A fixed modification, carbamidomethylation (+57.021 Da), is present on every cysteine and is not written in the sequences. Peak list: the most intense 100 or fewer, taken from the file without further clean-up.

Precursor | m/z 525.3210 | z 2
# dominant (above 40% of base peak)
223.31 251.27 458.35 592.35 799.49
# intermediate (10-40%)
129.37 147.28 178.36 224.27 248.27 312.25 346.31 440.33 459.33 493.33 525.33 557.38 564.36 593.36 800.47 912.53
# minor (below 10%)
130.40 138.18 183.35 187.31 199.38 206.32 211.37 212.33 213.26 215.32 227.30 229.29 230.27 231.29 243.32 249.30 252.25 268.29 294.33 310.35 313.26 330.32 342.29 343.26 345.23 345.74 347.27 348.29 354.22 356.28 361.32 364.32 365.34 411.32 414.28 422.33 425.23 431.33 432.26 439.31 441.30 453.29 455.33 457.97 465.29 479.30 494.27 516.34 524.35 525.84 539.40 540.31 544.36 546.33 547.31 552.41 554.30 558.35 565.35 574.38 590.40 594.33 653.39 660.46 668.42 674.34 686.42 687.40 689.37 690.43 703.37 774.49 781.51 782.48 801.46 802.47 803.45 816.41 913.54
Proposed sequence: HIIEVPLTK
Estimated confidence: 0.99
Share of listed intensity explained: 72% | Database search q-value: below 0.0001 | Protein match: Small ribosomal subunit protein uS5 (rpsE, Q110C3) | Protein's organism: Trichodesmium erythraeum | Observed mass: 1048.627 Da
Ion assignments:
y1 147.28
y2 248.27
y3 361.32
y4 458.35
y5 557.38
y6 686.42
y7 799.49
y8 912.53
b2 251.27
b3 364.32
b4 493.33
b5 592.35
b6 689.37
b7 802.47
y4-18 440.33
y5-18 539.40
y6-18 668.42
y7-18 781.51
b3-18 346.31
b5-18 574.38
a2 223.31
a4 465.29
a5 564.36
a7 774.49
b3 iso1 365.34
y4 iso1 459.33
b4 iso1 494.27
y5 iso1 558.35
b5 iso1 593.36
y6 iso1 687.40
b6 iso1 690.43
y7 iso1 800.47
b7 iso1 803.45
y8 iso1 913.54

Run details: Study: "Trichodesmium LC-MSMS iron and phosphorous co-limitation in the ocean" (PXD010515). The sample comes from Trichodesmium erythraeum IMS101. Recorded for this sample: strain: IMS101. The peptides come from proteins digested with trypsin. Source instrument: Orbitrap Fusion. Expect fragment mass errors of up to 0.5 m/z.